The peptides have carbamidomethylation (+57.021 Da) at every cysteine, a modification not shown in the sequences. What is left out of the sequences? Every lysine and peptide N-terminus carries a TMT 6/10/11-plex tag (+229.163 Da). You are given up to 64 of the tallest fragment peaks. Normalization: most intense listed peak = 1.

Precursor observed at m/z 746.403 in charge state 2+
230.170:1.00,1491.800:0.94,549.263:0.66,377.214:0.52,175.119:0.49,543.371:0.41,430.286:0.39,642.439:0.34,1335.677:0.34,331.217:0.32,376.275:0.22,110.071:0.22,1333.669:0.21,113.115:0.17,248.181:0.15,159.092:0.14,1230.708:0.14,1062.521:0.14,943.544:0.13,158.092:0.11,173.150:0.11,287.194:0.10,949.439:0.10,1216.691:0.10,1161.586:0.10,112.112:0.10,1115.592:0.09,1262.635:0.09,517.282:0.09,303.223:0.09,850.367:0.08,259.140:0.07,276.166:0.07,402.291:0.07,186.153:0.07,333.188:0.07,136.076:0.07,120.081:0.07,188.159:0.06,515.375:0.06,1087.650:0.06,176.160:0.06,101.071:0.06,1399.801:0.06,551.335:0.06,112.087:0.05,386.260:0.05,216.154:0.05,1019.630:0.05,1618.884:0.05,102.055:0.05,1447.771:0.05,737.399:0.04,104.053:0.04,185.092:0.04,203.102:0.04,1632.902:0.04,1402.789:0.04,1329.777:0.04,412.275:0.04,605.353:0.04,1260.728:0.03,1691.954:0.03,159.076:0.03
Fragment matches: 175.119 y1+ | 276.166 y2+ | 377.214 y3+ | 549.263 y5+ | 850.367 y7+ | 949.439 y8+ | 1062.521 y9+ | 1161.586 y10+ | 331.217 b1+ | 430.286 b2+ | 543.371 b3+ | 642.439 b4+ | 943.544 b6+ | 1115.592 b8+ | 158.092 y1-NH3+ | 259.140 y2-NH3+ | 412.275 b2-H2O+ | 303.223 a1+ | 402.291 a2+ | 515.375 a3+ | 737.399 p-H2O++ | 1491.800 p+ | 185.092 int. TT-H2O | 203.102 int. TT | 112.087 imm(R-NH3) | 159.092 imm(W) | 230.170 whole tag
Suggested sequence: TVIVWDGDTTR (99%)
Calculated monoisotopic mass: 1490.7932 Da | Matched intensity: 67% | Bonds covered: 8 of 10 | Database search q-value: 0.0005 | From protein: WD repeat-containing protein 41 (WDR41, Q9HAD4) | Location: 114-124 | Order taken from the database: W5-D6, G7-D8

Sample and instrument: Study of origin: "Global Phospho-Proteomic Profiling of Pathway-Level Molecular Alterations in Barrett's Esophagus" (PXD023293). This sample is of Homo sapiens origin. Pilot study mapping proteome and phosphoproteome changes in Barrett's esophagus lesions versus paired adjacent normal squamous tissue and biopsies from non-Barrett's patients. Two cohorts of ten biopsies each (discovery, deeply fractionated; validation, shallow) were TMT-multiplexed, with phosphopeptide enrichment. Sample details: material: esophageal biopsy; multiplexed: Barrett's esophagus, paired adjacent normal and non-Barrett's control biopsies. Proteolysis was carried out with trypsin. Acquired on Q Exactive HF-X. Charge deconvolution was applied to those fragments whose charge was readable.